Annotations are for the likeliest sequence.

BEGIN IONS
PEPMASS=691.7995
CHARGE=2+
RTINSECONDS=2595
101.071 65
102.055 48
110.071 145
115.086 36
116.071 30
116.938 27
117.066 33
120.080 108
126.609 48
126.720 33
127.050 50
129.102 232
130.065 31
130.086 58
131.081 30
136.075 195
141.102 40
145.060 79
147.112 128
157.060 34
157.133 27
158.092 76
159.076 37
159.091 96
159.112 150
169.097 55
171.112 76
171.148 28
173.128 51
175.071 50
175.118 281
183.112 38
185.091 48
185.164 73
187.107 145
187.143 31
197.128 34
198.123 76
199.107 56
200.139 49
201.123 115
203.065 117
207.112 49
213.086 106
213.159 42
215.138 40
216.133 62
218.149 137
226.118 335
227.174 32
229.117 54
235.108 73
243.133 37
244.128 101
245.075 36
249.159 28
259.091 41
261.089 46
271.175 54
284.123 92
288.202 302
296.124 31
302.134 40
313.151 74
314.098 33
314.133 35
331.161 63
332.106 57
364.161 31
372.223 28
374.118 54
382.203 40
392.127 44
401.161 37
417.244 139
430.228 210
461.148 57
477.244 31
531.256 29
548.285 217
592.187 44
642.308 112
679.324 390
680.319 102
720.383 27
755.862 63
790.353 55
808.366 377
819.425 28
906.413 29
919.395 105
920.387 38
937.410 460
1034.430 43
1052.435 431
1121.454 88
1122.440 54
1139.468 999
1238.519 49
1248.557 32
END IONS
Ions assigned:
- y(1) +R, 175.12
- y(2) +L, 288.20
- y(3) +E, 417.24
- y(4) +M, 548.29
- y(5) +M, 679.32
- y(6) +E, 808.37
- y(7) +E, 937.41
- y(8) +D, 1052.44
- y(9) +S, 1139.47
- b(2) +GS, 145.06
- b(3) +V, 244.13
- b(4) +S, 331.16
- y(1)-NH3, 158.09
- y(2)-NH3, 271.18
- y(4)-NH3, 531.26
- y(6)-H2O, 790.35
- y(7)-H2O, 919.40
- y(7)-NH3, 920.39
- y(8)-H2O, 1034.43
- y(9)-H2O, 1121.45
- y(9)-NH3, 1122.44
- b(2)-H2O, 127.05
- b(3)-H2O, 226.12
- b(4)-H2O, 313.15
- a(2), 117.07
- a(3), 216.13
- int SV-CO, 159.11
- int SV-H2O, 169.10
- int SD-CO, 175.07
- int SV, 187.11
- int SD, 203.07
- int EL-CO, 215.14
- int EL, 243.13
- int DE, 245.08
- int EE, 259.09
- int EM, 261.09
- int VSD-H2O, 284.12
- int VSD, 302.13
- int SDE-H2O, 314.10
- int SDE, 332.11
- int DEE, 374.12
- int EMM, 392.13
- int SDEE, 461.15
- immonium E, 102.06
Best hit: GSVSDEEMMELR (99%)
Chemical formula: C54H91N15O23S2; Share of listed intensity explained: 63%; Cleavages seen: 10 of 11; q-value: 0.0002; Protein match: Plastin-2 (LCP1, P13796); Residues: 4-15; Protein's organism: Homo sapiens; Precursor neutral mass: 1381.584 Da

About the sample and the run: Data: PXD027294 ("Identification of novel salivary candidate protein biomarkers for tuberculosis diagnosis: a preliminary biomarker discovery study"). The sample analysed here came from Homo sapiens. Recorded for this sample: material: saliva. Protease for the digest: trypsin. Acquired on Q Exactive with HCD.